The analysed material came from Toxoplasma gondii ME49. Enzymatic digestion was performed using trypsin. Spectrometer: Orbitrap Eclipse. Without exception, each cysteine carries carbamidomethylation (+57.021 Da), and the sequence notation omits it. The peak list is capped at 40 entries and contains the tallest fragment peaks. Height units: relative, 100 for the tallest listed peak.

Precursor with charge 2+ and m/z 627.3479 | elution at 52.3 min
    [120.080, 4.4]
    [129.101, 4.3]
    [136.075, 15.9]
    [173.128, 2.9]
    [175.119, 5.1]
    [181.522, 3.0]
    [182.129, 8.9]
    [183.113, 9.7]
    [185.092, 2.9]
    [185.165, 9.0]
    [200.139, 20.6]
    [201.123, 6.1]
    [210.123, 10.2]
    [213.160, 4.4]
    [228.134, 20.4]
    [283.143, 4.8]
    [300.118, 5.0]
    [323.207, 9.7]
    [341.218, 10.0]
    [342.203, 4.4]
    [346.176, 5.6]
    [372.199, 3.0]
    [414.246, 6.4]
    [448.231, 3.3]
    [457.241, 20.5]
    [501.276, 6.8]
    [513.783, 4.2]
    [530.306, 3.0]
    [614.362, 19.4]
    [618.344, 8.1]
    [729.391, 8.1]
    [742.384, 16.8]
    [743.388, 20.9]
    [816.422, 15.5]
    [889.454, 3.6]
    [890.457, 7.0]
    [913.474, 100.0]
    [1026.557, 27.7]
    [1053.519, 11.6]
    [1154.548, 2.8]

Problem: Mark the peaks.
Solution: 175.119: y1, 414.246: y4, 501.276: y5, 614.362: y6, 729.391: y7, 816.422: y8, 913.474: y9, 457.241: y9^2, 1026.557: y10, 513.783: y10^2, 228.134: b2, 341.218: b3, 448.231: y9-18^2, 210.123: b2-18, 323.207: b3-18, 200.139: a2, 618.344: prec-18^2, 173.128: int(LS-28), 183.113: int(LS-18), 185.092: int(PS), 185.165: int(VL-28), 201.123: int(LS), 213.160: int(VL), 300.118: int(PSD)

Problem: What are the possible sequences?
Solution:
1. QVLPSDLSPAAR: 0.99

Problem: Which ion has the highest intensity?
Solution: The peak at m/z 913.474 belongs to y9, i.e. the last 9 residues (PSDLSPAAR), charge 1+.

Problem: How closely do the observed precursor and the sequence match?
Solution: The expected m/z is 627.3461, making the error +2.9 ppm.